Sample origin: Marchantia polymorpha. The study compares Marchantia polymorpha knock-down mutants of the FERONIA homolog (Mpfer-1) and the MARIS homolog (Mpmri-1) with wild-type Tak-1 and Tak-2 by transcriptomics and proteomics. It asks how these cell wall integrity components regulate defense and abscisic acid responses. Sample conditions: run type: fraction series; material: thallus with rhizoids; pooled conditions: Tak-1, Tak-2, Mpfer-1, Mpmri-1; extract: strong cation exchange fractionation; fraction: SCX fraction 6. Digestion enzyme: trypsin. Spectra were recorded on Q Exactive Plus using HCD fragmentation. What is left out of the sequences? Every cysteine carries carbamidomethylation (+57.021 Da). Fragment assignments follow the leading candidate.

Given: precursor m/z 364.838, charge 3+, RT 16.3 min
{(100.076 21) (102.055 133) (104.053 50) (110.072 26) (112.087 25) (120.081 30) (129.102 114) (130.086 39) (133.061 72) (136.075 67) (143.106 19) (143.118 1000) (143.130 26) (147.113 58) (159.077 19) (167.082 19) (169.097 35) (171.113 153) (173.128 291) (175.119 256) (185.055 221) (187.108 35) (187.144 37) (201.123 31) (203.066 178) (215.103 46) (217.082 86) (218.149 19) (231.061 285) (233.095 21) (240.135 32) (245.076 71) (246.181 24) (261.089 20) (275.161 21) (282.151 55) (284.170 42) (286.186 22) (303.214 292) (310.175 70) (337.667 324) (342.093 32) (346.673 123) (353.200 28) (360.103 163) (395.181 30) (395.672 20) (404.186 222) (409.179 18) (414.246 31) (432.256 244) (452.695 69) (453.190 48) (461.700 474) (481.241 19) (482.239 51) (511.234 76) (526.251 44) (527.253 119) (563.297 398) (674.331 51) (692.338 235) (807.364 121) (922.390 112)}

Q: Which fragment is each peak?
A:
m/z 143.118: a2
m/z 461.700: y7²⁺
m/z 563.297: y4
m/z 337.667: y5-H2O²⁺
m/z 303.214: y2
m/z 231.061: internal DD
m/z 175.119: y1
m/z 432.256: y3
m/z 692.338: y5
m/z 404.186: y6²⁺
m/z 203.066: internal DD-CO
m/z 360.103: internal DDE
m/z 171.113: b2
m/z 102.055: immonium E
m/z 346.673: y5²⁺
m/z 807.364: y6
m/z 922.390: y7
m/z 217.082: internal DE-CO
m/z 511.234: y8²⁺
m/z 245.076: internal DE
m/z 452.695: y7-H2O²⁺
m/z 282.151: y4²⁺
m/z 674.331: y5-H2O
m/z 104.053: immonium M
m/z 453.190: y7-NH3²⁺
m/z 215.103: internal VD
m/z 187.108: internal VD-CO
m/z 342.093: internal DDE-H2O
m/z 414.246: y3-H2O
m/z 395.181: y6-H2O²⁺
m/z 112.087: immonium R-NH3
m/z 286.186: y2-NH3
m/z 233.095: internal EM-CO
m/z 261.089: internal EM
m/z 395.672: y6-NH3²⁺

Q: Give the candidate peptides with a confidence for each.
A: AVDDEMEKR
Certainty: firm
Also possible: none found

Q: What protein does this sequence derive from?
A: protein-disulfide reductase (Mp_3g20240, A0AAF6B2V3), residues 519 to 527; it is shared, with other genes numbering 1.